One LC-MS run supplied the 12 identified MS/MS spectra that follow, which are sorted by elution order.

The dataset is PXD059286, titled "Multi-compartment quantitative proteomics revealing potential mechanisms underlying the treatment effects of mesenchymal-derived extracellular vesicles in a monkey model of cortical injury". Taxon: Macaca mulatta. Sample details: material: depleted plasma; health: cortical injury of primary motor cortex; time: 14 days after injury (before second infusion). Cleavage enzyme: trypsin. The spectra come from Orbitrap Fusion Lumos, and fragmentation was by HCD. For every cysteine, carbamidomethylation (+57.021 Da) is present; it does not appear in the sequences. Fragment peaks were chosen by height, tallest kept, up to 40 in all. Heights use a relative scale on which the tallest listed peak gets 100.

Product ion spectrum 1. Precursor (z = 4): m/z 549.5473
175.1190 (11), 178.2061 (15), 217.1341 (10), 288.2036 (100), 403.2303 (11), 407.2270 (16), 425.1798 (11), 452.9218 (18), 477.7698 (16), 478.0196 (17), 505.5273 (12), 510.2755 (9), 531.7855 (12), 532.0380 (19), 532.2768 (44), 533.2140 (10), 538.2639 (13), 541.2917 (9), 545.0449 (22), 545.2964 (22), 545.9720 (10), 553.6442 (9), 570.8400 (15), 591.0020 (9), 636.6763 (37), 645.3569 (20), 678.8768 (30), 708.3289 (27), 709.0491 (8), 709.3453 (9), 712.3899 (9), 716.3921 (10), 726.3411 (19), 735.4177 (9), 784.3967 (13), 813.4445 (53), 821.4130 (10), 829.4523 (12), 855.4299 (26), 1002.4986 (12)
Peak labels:
m/z 288.2036: y2
m/z 813.4445: y7
m/z 532.2768: y4
m/z 678.8768: y12 2+
m/z 708.3289: b7-H2O
m/z 545.2964: prec-NH3 4+
m/z 545.0449: prec-H2O 4+
m/z 645.3569: y5
m/z 726.3411: b7
m/z 532.0380: y19 4+ M+1
m/z 452.9218: y12 3+
m/z 478.0196: y17 4+ M+1
m/z 407.2270: y7 2+
m/z 477.7698: y17 4+
m/z 570.8400: y10 2+
m/z 538.2639: b5
m/z 829.4523: y15 2+
m/z 531.7855: y19 4+
m/z 403.2303: y3
m/z 425.1798: b4
m/z 175.1190: y1
m/z 716.3921: y6
m/z 821.4130: b8-H2O
m/z 735.4177: y13 2+
m/z 591.0020: y16 3+
Peptide matches:
* ASEHLSTLSEKAKPALEDLR (99%)
Intensity explained: 73%

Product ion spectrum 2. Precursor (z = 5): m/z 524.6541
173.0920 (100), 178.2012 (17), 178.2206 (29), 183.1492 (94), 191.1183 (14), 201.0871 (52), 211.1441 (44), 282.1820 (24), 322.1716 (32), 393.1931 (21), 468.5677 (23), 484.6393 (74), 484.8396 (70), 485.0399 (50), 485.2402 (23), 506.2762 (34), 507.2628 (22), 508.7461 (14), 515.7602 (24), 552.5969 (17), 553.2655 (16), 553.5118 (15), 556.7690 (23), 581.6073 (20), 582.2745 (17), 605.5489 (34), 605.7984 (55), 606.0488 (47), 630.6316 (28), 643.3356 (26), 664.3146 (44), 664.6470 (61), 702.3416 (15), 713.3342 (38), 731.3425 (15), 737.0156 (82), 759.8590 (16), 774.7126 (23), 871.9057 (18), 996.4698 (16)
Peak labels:
m/z 173.0920: a2
m/z 183.1492: internal PL-CO
m/z 737.0156: y19 3+
m/z 484.6393: y21 5+
m/z 484.8396: y21 5+ M+1
m/z 664.6470: y17 3+ M+1
m/z 201.0871: b2
m/z 485.0399: y21 5+ M+2
m/z 664.3146: y17 3+
m/z 211.1441: internal PL
m/z 713.3342: y18 3+
m/z 506.2762: y4
m/z 322.1716: y5 2+
m/z 630.6316: y16 3+
m/z 643.3356: y5
m/z 282.1820: internal PLA
m/z 485.2402: y21 5+ M+3
m/z 556.7690: y10 2+
m/z 468.5677: y12 3+
m/z 774.7126: y20 3+
m/z 393.1931: y3
m/z 581.6073: y15 3+
m/z 871.9057: y15 2+
m/z 552.5969: y14 3+
m/z 759.8590: y13 2+
m/z 702.3416: y12 2+
Peptide matches:
* AEPLAFTFSHDYKGSTSHHLMSR (99%)
Intensity explained: 76%

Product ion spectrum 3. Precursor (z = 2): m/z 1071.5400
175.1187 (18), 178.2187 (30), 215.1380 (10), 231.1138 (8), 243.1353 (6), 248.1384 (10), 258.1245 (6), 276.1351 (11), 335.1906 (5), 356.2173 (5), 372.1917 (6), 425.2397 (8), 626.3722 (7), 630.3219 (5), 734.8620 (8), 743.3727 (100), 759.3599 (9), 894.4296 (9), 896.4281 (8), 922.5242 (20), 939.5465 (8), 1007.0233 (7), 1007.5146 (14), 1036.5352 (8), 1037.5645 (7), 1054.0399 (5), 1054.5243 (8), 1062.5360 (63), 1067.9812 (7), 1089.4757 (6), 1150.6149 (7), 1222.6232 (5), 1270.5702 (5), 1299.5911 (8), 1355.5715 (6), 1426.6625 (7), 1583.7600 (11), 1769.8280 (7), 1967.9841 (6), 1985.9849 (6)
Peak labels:
m/z 743.3727: y13 2+
m/z 1062.5360: prec-H2O 2+
m/z 922.5242: y8-NH3
m/z 175.1187: y1
m/z 1583.7600: y14-NH3
m/z 215.1380: a2
m/z 425.2397: b4-H2O
m/z 939.5465: y8
m/z 734.8620: y13-NH3 2+
m/z 1769.8280: y16-NH3
m/z 626.3722: y5-NH3
m/z 1007.0233: y18 2+
m/z 1150.6149: y10-NH3
m/z 243.1353: b2
m/z 1967.9841: b18
m/z 1089.4757: b10
m/z 356.2173: b3
Peptide matches:
* EILSVDCSANNPAQAQLRR (90%)
Intensity explained: 61%

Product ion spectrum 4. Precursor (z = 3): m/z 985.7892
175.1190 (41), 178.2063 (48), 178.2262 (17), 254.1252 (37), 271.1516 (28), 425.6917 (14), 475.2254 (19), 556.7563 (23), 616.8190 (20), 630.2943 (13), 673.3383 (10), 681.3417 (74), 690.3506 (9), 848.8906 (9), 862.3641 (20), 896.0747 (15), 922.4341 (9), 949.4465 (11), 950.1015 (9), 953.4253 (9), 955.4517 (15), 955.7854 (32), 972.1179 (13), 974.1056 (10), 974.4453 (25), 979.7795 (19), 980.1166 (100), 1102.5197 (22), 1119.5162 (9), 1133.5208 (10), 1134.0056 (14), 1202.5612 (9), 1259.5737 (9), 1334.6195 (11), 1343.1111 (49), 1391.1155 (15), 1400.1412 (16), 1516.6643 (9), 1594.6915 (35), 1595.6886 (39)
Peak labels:
m/z 980.1166: prec-NH3 3+
m/z 681.3417: y11 2+
m/z 1343.1111: y22 2+
m/z 175.1190: y1
m/z 1595.6886: b13 M+1
m/z 254.1252: b2-NH3
m/z 1594.6915: b13
m/z 271.1516: b2
m/z 556.7563: b9 2+
m/z 1102.5197: y9-NH3
m/z 862.3641: b14 2+
m/z 616.8190: y10 2+
m/z 979.7795: prec-H2O 3+
m/z 475.2254: b8 2+
m/z 1391.1155: b23 2+
m/z 425.6917: b7 2+
m/z 630.2943: b10 2+
m/z 949.4465: b8
m/z 1133.5208: y18 2+
m/z 690.3506: b6
m/z 953.4253: b16-H2O 2+
m/z 848.8906: y14 2+
m/z 1259.5737: b10
m/z 922.4341: y15 2+
Peptide matches:
* NRPANHCVYFYGDEISFSCHGIRR (90%)
Intensity explained: 71%

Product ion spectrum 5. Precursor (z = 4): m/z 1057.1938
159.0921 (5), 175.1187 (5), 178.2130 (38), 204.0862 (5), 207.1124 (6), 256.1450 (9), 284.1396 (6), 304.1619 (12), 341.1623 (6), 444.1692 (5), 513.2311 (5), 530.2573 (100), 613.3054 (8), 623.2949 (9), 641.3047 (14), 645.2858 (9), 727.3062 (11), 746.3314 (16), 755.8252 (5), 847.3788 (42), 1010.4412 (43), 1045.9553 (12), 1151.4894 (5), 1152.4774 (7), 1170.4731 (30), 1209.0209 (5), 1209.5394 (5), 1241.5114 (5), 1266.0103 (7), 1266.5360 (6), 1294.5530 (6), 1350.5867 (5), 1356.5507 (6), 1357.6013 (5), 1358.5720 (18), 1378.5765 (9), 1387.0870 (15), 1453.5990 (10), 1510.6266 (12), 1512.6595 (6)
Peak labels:
m/z 530.2573: y4
m/z 1010.4412: y8
m/z 847.3788: y7
m/z 1170.4731: y9
m/z 1358.5720: b24 2+
m/z 746.3314: y6
m/z 1387.0870: b25 2+
m/z 641.3047: b6
m/z 304.1619: y2
m/z 1510.6266: y12
m/z 727.3062: y11 2+
m/z 1453.5990: y11
m/z 645.2858: y5
m/z 623.2949: b6-H2O
m/z 1378.5765: b25-NH3 2+
m/z 256.1450: internal PW-CO
m/z 613.3054: a6
m/z 207.1124: a2
m/z 284.1396: internal PW
m/z 1356.5507: y10
m/z 341.1623: internal GPW
m/z 159.0921: imm. W
m/z 1151.4894: b20 2+
m/z 513.2311: y4-NH3
m/z 1241.5114: y31 3+
m/z 444.1692: internal PWC
m/z 175.1187: y1
Peptide matches:
* FSPATHPSEGLEENYCRNPDNDGQGPWCYTTDPEER (90%)
Intensity explained: 79%

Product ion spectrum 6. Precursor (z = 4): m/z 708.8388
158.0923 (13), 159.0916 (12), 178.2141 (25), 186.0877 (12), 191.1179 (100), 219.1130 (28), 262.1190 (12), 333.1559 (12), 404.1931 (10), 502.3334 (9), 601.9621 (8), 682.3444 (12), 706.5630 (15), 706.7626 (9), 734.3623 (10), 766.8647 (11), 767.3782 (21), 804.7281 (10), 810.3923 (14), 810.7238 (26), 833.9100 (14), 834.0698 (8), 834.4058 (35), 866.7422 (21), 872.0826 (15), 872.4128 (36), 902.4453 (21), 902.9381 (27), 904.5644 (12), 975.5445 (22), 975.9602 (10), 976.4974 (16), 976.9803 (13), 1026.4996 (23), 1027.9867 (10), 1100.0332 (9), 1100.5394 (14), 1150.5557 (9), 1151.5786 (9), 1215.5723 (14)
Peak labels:
m/z 191.1179: a2
m/z 872.4128: y22 3+ M+1
m/z 219.1130: b2
m/z 810.7238: y20 3+ M+1
m/z 1026.4996: y17 2+
m/z 975.5445: y8
m/z 767.3782: y19 3+
m/z 902.4453: y15 2+
m/z 872.0826: y22 3+
m/z 833.9100: y14 2+
m/z 810.3923: y20 3+
m/z 1100.5394: y18 2+ M+1
m/z 158.0923: internal NA-CO
m/z 186.0877: internal NA
m/z 333.1559: b3
m/z 262.1190: internal FN
m/z 404.1931: b4
m/z 502.3334: y4
m/z 1100.0332: y18 2+
m/z 1150.5557: y19 2+
m/z 834.0698: y21 3+
m/z 601.9621: y15 3+
Peptide matches:
* AFNAETFTFHADMCTLSEKEKQVK (90%)
Intensity explained: 62%

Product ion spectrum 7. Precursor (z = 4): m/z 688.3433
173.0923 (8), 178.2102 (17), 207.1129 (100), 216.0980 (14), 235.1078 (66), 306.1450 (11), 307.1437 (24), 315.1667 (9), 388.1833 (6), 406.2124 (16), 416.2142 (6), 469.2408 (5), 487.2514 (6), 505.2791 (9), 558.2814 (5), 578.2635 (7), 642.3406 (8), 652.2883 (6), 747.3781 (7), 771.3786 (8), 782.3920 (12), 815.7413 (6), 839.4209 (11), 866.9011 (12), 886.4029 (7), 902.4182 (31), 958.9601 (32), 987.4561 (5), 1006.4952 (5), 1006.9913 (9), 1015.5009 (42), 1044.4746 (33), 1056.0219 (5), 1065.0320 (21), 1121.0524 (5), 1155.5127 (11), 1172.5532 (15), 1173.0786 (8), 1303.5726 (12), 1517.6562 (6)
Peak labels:
m/z 207.1129: a2
m/z 235.1078: b2
m/z 1015.5009: y18 2+
m/z 1044.4746: y9
m/z 958.9601: y17 2+
m/z 902.4182: y16 2+
m/z 307.1437: y2
m/z 1065.0320: y19 2+
m/z 406.2124: y3
m/z 1172.5532: y10
m/z 216.0980: internal SQ
m/z 866.9011: y15 2+
m/z 1303.5726: y11
m/z 782.3920: b22 3+
m/z 839.4209: y23 3+
m/z 306.1450: b3
m/z 1155.5127: y10-NH3
m/z 315.1667: internal SQV
m/z 505.2791: y4
m/z 1006.9913: y18-NH3 2+
m/z 642.3406: y5
m/z 1173.0786: b22 2+
m/z 173.0923: internal AT
m/z 771.3786: y6
m/z 886.4029: y7
m/z 578.2635: y15 3+
m/z 388.1833: internal ATSQ
m/z 652.2883: y11 2+
m/z 416.2142: internal TSQV
m/z 815.7413: y22 3+
m/z 1517.6562: y13
m/z 1006.4952: y18-H2O 2+
m/z 987.4561: y8
m/z 1056.0219: y19-H2O 2+
Peptide matches:
* YAATSQVLLASKDVMQGTDEHVVCK (99%)
Intensity explained: 93%

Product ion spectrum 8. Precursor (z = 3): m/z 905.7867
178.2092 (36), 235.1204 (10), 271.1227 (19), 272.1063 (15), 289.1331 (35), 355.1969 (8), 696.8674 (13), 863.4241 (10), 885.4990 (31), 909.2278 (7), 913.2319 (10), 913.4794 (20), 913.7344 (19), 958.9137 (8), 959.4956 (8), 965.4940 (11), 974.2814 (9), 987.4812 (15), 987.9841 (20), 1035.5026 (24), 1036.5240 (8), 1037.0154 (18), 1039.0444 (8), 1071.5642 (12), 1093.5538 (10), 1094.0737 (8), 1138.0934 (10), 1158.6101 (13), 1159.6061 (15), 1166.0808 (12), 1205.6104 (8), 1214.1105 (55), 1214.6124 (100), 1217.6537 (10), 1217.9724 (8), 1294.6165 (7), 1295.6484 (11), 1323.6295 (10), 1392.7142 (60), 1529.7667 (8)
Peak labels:
m/z 1214.6124: y22 2+ M+1
m/z 1392.7142: y11
m/z 1214.1105: y22 2+
m/z 289.1331: b2
m/z 885.4990: y7
m/z 987.9841: y17 2+ M+1
m/z 271.1227: b2-H2O
m/z 1037.0154: y18 2+
m/z 987.4812: y17 2+
m/z 272.1063: b2-NH3
m/z 1159.6061: y9 M+1
m/z 1158.6101: y9
m/z 696.8674: y11 2+
m/z 1071.5642: y8
m/z 1295.6484: y10
m/z 1323.6295: b13
m/z 235.1204: internal HP
m/z 1093.5538: y19 2+
m/z 1529.7667: y12
m/z 1205.6104: y22-NH3 2+
m/z 355.1969: internal PGSI
Peptide matches:
* KCPGSIVGGCVAHPHSWPWQVSLR (90%)
Intensity explained: 67%

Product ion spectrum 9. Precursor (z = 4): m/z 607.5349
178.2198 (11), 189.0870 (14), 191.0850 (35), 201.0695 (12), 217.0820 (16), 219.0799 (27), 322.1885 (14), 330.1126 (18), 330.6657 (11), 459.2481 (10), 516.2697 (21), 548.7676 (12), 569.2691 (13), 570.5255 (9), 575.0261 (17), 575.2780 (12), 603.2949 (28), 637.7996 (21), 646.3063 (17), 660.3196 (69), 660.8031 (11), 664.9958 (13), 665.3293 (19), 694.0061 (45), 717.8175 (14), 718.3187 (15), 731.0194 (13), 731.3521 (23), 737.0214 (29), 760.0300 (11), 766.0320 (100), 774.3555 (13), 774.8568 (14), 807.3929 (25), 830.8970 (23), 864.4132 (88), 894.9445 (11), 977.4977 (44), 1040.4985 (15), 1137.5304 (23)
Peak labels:
m/z 766.0320: y20 3+
m/z 864.4132: y8
m/z 660.3196: y6
m/z 694.0061: y18 3+
m/z 977.4977: y9
m/z 191.0850: a2
m/z 737.0214: y19 3+
m/z 219.0799: b2
m/z 807.3929: y7
m/z 1137.5304: y10
m/z 830.8970: y14 2+
m/z 516.2697: y4
m/z 637.7996: y11 2+
m/z 665.3293: y17 3+ M+1
m/z 330.1126: b3-H2O
m/z 217.0820: internal SE
m/z 1040.4985: y18 2+
m/z 718.3187: y12 2+ M+1
m/z 189.0870: internal SE-CO
m/z 774.8568: y13 2+ M+1
m/z 322.1885: y2
m/z 717.8175: y12 2+
m/z 664.9958: y17 3+
m/z 569.2691: y10 2+
m/z 774.3555: y13 2+
m/z 201.0695: b2-H2O
m/z 330.6657: y6 2+
m/z 894.9445: y15 2+
m/z 459.2481: y3
Peptide matches:
* MSESGFKLLCHCLGFGSGHFR (99%)
Intensity explained: 82%

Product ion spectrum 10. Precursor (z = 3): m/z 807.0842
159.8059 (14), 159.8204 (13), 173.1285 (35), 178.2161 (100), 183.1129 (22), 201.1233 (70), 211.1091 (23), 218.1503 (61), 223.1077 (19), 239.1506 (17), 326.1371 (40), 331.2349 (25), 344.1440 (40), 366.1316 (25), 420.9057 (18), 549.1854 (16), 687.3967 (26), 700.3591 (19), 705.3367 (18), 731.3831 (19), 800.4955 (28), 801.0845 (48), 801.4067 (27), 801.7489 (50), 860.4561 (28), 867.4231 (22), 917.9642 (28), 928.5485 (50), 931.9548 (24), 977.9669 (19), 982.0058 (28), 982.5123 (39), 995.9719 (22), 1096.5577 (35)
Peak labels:
m/z 201.1233: a2
m/z 218.1503: y2
m/z 928.5485: y8
m/z 801.0845: prec-H2O 3+
m/z 344.1440: b3
m/z 326.1371: b3-H2O
m/z 982.5123: y16 2+ M+1
m/z 800.4955: y7
m/z 860.4561: y14 2+
m/z 917.9642: y15 2+
m/z 982.0058: y16 2+
m/z 801.4067: prec-NH3 3+
m/z 687.3967: y6
m/z 331.2349: y3
m/z 211.1091: b2-H2O
m/z 700.3591: b6
Peptide matches:
* EVDLKDYEDQQKQLEQVIAK (90%)
Intensity explained: 54%

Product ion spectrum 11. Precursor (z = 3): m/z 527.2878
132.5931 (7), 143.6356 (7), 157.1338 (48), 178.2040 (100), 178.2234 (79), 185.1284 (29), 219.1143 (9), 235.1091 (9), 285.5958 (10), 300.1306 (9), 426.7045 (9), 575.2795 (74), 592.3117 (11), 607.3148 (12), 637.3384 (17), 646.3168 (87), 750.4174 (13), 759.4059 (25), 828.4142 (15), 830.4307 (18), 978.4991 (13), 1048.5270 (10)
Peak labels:
m/z 646.3168: y6
m/z 575.2795: y5
m/z 157.1338: a2
m/z 185.1284: b2
m/z 759.4059: y7
m/z 830.4307: y8
m/z 750.4174: b7
m/z 1048.5270: y10
m/z 235.1091: internal AY
m/z 219.1143: internal AF
m/z 300.1306: internal GNQ
Peptide matches:
* ALLAYAFALAGNQEK (90%)
Intensity explained: 54%

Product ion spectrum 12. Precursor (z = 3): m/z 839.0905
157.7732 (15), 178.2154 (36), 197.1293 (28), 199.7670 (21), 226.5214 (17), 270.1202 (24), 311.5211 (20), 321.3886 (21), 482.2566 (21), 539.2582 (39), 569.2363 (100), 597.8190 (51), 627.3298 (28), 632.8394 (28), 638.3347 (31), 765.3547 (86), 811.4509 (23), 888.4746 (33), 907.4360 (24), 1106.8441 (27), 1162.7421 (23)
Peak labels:
m/z 569.2363: y5
m/z 765.3547: y7
m/z 539.2582: b5
m/z 638.3347: b6
m/z 197.1293: internal PV
m/z 632.8394: b12 2+
m/z 270.1202: y2
Peptide matches:
* [-17.0265]-QWAGLVEKVQAAVGASTAPVPSDNH (90%)
Intensity explained: 48%